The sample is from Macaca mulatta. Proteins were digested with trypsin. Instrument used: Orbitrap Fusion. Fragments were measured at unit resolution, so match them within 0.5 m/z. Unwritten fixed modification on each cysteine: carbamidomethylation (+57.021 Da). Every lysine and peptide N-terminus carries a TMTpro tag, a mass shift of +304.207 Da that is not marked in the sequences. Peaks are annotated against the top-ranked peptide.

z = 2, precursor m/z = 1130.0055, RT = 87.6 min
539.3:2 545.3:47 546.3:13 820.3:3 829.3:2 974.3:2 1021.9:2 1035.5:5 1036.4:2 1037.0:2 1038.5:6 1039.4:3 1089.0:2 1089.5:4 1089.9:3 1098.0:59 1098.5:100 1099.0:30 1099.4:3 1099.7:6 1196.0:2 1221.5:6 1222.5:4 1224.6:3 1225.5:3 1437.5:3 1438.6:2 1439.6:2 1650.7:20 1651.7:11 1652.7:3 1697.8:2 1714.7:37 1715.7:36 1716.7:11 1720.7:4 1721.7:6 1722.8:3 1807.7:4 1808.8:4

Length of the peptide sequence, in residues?
15 residues in total.

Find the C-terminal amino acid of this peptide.
Arginine, symbol R.

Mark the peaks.
y4 545.3, y6 +CD 820.3, y8 +SQ 1035.5, y9 +W 1221.5, y11 +SE 1437.5, y13 +PW 1720.7, y14 +S 1807.7, b2 +M(+15.99)S 539.3, b6 1038.5, b7 +W 1224.6, b9 +SQ 1439.6, b11 +CD 1714.7, b11-NH3 1697.8, y4 13C 546.3, y8 13C 1036.4, b6 13C 1039.4, y9 13C 1222.5, b7 13C 1225.5, y11 13C 1438.6, b11 13C 1715.7, y14 13C 1808.8

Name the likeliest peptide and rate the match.
M(+15.99)SPWSEWSQCDPCLR
ID confidence: 99%

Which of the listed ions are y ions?
y4, y6, y8, y9, y11, y13 and y14.

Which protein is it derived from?
Complement component C9 (C9, F7GRY2), residues 45 to 59.

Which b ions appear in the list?
b2, b6, b7, b9 and b11.

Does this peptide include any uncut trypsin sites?
None.